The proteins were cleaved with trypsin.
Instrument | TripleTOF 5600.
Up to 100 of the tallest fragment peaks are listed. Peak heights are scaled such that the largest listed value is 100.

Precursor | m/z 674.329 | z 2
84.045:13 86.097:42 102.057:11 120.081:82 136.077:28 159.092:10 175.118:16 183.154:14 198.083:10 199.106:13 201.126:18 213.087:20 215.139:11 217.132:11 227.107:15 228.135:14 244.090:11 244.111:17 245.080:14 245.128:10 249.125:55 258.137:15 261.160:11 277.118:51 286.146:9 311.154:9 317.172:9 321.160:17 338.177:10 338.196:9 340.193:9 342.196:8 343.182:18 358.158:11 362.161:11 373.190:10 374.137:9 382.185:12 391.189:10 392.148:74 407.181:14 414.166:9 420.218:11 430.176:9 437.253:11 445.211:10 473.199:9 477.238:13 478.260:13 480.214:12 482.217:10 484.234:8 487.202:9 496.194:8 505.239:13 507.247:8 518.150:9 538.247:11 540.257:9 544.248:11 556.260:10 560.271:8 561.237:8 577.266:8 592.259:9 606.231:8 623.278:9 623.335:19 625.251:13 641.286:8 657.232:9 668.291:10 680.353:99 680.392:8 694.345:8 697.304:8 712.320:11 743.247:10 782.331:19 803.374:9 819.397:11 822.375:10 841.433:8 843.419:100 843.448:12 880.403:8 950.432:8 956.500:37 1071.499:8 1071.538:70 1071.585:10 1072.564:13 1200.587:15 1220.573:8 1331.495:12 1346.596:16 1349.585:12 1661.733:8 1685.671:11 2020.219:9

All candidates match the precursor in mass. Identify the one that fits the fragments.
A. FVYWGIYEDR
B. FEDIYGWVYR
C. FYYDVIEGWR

Answer: B

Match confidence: firm
Ions assigned: 84.05 Imm-E-18; 86.10 Imm-L/I; 102.06 Imm-E; 120.08 Imm-F; 136.08 Imm-Y; 159.09 Imm-W; 175.12 y_1; 244.11 internal GW; 245.08 internal ED; 249.13 a_2; 277.12 b_2; 321.16 y_2-17; 338.18 y_2; 343.18 internal GWV; 358.16 internal EDI; 374.14 b_3-18; 392.15 b_3; 420.22 y_3-17; 437.25 y_3; 477.24 a_4; 505.24 b_4; 592.26 y_9-17^2; 623.34 y_4; 668.29 b_5; 680.35 y_5; 843.42 y_6; 956.50 y_7; 1071.54 y_8; 1200.59 y_9